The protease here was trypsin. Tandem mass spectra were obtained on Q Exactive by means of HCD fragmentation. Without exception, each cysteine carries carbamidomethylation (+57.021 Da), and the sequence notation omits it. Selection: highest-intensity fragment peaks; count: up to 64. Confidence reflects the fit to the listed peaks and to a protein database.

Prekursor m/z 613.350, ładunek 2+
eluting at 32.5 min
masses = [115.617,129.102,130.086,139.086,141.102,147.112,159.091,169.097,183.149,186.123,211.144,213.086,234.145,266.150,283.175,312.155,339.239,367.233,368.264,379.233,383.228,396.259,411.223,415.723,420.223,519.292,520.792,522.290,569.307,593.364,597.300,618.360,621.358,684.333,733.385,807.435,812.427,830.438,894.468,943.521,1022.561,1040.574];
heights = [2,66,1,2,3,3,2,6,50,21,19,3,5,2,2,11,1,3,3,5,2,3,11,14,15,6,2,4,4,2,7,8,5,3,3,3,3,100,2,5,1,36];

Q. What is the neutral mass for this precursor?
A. First m/z − 1.00728, then × 2: 1224.685 Da.

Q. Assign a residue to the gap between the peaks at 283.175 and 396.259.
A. Gap of 113.084 observed, consistent with residue mass 113.084 for leucine or isoleucine (L/I).

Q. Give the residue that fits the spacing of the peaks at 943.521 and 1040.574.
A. The separation is 97.053, consistent with proline (P) at residue mass 97.053.

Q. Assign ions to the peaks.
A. 129.102 is y1-H2O; 130.086 is y1-NH3; 147.112 is y1; 159.091 is Imm-W; 169.097 is b2-NH3; 183.149 is internal-PI-CO; 186.123 is b2; 211.144 is internal-PI; 213.086 is internal-PD; 234.145 is y2; 266.150 is b3-NH3; 283.175 is b3; 312.155 is internal-PDV; 339.239 is internal-KPI; 368.264 is a4; 379.233 is b4-NH3; 396.259 is b4; 411.223 is internal-PDVV; 415.723 is y7++; 420.223 is y3; 519.292 is y4; 520.792 is y9++; 522.290 is internal-PIPDV; 597.300 is internal-PDVVW; 618.360 is y5; 621.358 is internal-PIPDVV; 684.333 is internal-PDVVWS; 733.385 is y6; 812.427 is y7-H2O; 830.438 is y7; 943.521 is y8; 1022.561 is y9-H2O; 1040.574 is y9

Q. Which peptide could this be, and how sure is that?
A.
1) GKPIPDVVWSK [99%]

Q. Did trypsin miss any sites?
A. The peptide contains none.